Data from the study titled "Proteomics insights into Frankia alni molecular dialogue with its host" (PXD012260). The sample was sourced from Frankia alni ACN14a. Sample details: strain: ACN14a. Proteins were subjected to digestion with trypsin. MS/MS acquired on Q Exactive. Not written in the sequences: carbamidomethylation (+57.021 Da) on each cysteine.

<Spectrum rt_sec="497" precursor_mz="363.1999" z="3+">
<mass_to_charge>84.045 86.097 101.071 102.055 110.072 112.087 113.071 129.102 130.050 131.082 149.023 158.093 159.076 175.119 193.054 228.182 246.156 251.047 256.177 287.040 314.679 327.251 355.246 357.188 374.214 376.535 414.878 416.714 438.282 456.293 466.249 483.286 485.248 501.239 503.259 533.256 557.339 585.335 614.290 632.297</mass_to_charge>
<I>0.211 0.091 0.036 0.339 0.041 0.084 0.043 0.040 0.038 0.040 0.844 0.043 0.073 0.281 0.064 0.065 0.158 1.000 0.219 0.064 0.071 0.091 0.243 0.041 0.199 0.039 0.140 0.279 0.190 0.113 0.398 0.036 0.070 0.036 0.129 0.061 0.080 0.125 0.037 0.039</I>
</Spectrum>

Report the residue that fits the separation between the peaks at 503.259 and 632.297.
The distance between the peaks is 129.038, which fits the residue mass of glutamate (E), 129.043.

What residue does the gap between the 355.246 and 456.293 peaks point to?
The two peaks differ by 101.047; this matches threonine (T), residue mass 101.048.

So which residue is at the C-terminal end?
Residue: arginine (R).

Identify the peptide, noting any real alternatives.
RVVTEEQAR (confidence 99%)

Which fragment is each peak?
175.119 (y1), 246.156 (y2), 374.214 (y3), 503.259 (y4), 632.297 (y5), 416.714 (y7 2+), 466.249 (y8 2+), 256.177 (b2), 355.246 (b3), 456.293 (b4), 585.335 (b5), 158.093 (y1-NH3), 357.188 (y3-NH3), 485.248 (y4-H2O), 614.290 (y5-H2O), 438.282 (b4-H2O), 228.182 (a2), 327.251 (a3), 557.339 (a5), 84.045 (imm E-H2O), 101.071 (imm Q), 102.055 (imm E), 112.087 (imm R-NH3)

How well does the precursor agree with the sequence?
Referenced to the computed m/z of 363.2000, the error is -0.3 ppm.

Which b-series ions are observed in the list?
b2, b3, b4 and b5.

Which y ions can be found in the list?
y1, y2, y3, y4, y5, y7 and y8.